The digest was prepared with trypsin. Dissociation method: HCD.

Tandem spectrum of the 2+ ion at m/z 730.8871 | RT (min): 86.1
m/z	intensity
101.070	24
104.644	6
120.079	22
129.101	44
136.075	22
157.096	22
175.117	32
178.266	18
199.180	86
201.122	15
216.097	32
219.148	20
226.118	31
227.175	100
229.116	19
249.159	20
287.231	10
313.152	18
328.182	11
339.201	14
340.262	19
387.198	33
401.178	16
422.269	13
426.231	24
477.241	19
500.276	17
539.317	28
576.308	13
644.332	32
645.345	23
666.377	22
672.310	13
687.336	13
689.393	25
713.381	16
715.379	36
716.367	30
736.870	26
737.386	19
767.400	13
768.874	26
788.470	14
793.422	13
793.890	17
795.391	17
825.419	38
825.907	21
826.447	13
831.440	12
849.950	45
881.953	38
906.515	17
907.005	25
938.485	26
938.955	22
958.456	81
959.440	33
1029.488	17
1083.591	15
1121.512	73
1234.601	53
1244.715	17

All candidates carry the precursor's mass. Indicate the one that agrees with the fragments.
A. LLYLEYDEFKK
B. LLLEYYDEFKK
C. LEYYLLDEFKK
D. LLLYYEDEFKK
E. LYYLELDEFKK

Best fit: D
How many b and y ions does each candidate match? 4 for A, 5 for B, 1 for C, 8 for D and 1 for E.

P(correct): 99%
Interpreted peaks: 120.08 = F immonium, 129.10 = y1-H2O, 136.08 = Y immonium, 199.18 = a2, 227.18 = b2, 340.26 = b3, 422.27 = y3, 666.38 = b5, 795.39 = y6, 958.46 = y7, 1121.51 = y8, 1234.60 = y9